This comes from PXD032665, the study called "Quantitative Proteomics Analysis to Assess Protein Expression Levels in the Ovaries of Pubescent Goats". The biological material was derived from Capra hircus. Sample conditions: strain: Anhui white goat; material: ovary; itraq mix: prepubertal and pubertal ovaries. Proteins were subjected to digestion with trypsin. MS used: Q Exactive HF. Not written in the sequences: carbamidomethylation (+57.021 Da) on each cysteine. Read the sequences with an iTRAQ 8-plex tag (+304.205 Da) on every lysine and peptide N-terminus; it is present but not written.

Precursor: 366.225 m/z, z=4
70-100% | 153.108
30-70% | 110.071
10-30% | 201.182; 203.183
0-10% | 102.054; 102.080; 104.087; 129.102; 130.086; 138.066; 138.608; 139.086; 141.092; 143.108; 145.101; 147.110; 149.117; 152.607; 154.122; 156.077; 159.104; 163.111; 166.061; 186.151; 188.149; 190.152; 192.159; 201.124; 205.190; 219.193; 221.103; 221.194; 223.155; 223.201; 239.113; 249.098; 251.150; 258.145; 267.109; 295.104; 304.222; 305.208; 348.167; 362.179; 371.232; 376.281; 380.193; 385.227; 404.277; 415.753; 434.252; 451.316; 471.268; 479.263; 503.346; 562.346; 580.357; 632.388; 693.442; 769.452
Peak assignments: 451.32 is y1 +K, 580.36 is y2 +E, 693.44 is y3 +L, 415.75 is y4²⁺ +H, 404.28 is b1 +V, 503.35 is b2 +V, 632.39 is b3 +E, 769.45 is b4 +H, 385.23 is b4²⁺, 562.35 is y2-H2O, 471.27 is y5-H2O²⁺, 376.28 is a1, 362.18 is int. EHL-H2O, 380.19 is int. EHL, 102.05 is imm(E), 110.07 is imm(H), 305.21 is cleaved tag
Ranked matches:
1. VVEHLEK (almost certain, 99%)
Mods: only the fixed ones
Chemical formula: C52[13C]14H112N16[15N]2O18
Share of listed intensity explained: 30%
Protein match: Dipeptidyl peptidase 3 (DPP3, A0A452DQI5)
Protein positions: 277-283
Observed mass: 1460.871 Da
Order taken from the database: none